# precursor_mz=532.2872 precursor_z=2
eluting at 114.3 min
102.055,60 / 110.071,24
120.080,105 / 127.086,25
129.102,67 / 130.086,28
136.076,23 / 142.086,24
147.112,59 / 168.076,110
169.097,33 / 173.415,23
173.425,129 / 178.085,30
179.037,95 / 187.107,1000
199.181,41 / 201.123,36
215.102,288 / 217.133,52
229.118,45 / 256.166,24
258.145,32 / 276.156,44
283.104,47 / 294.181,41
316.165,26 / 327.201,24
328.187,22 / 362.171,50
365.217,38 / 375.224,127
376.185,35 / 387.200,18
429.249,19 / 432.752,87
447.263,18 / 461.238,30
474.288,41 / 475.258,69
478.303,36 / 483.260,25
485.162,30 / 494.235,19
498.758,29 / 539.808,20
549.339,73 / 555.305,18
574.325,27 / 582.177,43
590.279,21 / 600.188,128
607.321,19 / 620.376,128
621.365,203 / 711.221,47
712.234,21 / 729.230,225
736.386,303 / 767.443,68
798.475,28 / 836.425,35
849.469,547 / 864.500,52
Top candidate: DVLDFVVEK
Chance of being right: 0.99
Formula: C49H78N10O16 | Calculated monoisotopic mass: 1062.5597 Da | Intensity explained: 60% | Bond coverage: 7 of 8 | Protein: Molecular chaperone Hsp90 (CLOSTASPAR_02932, C0D0Z5) | Order taken from the database: D1-V2
Peak labels: 102.055: imm(E), 120.080: imm(F), 129.102: y1-H2O, 130.086: y1-NH3, 147.112: y1, 187.107: a2, 201.123: LD-CO internal, 215.102: b2, 229.118: LD internal, 258.145: y2-H2O, 276.156: y2, 328.187: b3, 362.171: DFV internal, 375.224: y3, 376.185: LDF internal, 461.238: DFVV internal, 474.288: y4, 590.279: b5, 621.365: y5, 736.386: y6, 849.469: y7

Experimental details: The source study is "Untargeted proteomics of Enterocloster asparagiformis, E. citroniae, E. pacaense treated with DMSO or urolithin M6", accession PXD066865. Sample conditions: material: cell lysate; treatment: vehicle (DMSO); time: 4 h. The peptides come from proteins digested with trypsin. The instrument used was Orbitrap Fusion.